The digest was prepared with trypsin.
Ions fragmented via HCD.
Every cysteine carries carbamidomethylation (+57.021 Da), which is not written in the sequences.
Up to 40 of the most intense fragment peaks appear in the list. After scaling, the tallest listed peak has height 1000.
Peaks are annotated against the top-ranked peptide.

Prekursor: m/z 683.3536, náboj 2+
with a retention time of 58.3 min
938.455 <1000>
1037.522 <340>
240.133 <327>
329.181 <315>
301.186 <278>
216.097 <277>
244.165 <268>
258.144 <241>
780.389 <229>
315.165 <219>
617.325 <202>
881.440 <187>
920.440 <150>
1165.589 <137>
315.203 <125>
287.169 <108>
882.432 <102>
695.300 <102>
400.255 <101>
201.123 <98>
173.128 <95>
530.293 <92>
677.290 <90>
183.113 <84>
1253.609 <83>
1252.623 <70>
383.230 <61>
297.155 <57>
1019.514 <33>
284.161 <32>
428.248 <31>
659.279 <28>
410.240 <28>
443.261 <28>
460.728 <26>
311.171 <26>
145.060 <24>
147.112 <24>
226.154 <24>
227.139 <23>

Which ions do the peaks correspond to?
145.060 → int SG
147.112 → y(1)
173.128 → a(2)
183.113 → b(2)-H2O
201.123 → b(2)
216.097 → int SQ
226.154 → y(2)-H2O
227.139 → y(2)-NH3
240.133 → b(3)-H2O
244.165 → y(2)
258.144 → b(3)
297.155 → int QAP
301.186 → a(4)
311.171 → b(4)-H2O
315.165 → int SGAV
315.203 → y(3)
329.181 → b(4)
400.255 → a(5)
410.240 → b(5)-H2O
428.248 → b(5)
443.261 → y(4)
460.728 → y(9)-H2O^2
530.293 → y(5)
617.325 → y(6)
780.389 → y(7)
881.440 → y(8)
920.440 → y(9)-H2O
938.455 → y(9)
1019.514 → y(10)-H2O
1037.522 → y(10)
1165.589 → y(12)
1252.623 → y(13)

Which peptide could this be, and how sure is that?
LSGAVGTYSSQAPK
Certainty: 99%

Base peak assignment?
m/z 938.455 is due to y(9), that is, the last 9 residues (GTYSSQAPK), charge 1+.

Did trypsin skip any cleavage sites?
No, none.

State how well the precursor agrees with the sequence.
With a calculated m/z of 683.3541, the error comes to -0.7 ppm.

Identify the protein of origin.
Adenylosuccinate lyase (B9G79_09340, A0A1Z3N8F3, Bdellovibrio bacteriovorus), residues 180 to 193.